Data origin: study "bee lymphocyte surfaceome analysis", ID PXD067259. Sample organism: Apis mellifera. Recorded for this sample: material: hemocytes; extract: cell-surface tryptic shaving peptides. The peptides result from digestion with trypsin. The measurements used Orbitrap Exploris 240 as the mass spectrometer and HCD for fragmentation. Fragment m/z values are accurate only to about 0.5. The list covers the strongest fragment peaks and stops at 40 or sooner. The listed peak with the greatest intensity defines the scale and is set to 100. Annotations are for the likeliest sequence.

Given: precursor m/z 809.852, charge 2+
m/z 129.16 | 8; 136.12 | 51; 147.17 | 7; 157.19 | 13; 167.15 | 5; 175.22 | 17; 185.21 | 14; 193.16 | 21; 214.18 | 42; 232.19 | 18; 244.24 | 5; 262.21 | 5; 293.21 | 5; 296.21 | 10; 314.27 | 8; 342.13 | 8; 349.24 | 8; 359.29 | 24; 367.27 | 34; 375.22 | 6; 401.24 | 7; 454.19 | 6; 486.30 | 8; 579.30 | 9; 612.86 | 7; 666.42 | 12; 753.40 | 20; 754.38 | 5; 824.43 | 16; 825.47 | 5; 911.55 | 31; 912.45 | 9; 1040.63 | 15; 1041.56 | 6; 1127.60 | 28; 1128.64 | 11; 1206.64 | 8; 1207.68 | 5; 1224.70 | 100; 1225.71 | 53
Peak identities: 136.12 (imm. Y), 147.17 (a2), 157.19 (b2-H2O or y1-H2O), 175.22 (y1 or b2), 214.18 (b3-H2O), 232.19 (b3), 244.24 (y2-H2O), 262.21 (y2), 342.13 (y3-NH3), 359.29 (y3), 367.27 (a4), 579.30 (b6 or y5), 612.86 (y12++), 666.42 (y6), 753.40 (y7), 754.38 (y7 isotope), 824.43 (y8), 825.47 (y8 isotope), 911.55 (y9), 912.45 (y9 isotope), 1040.63 (y10), 1041.56 (y10 isotope), 1127.60 (y11), 1128.64 (y11 isotope), 1206.64 (y12-H2O), 1224.70 (y12), 1225.71 (y12 isotope)
Top candidate: SSGYPSESASSGYPSR 99%
Modifications: none
Explained intensity: 83%
Bonds covered: 10 of 15
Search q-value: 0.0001
Precursor neutral mass: 1617.689 Da
Residues the ladder does not order: S1-G3, S11-Y13, S15-R16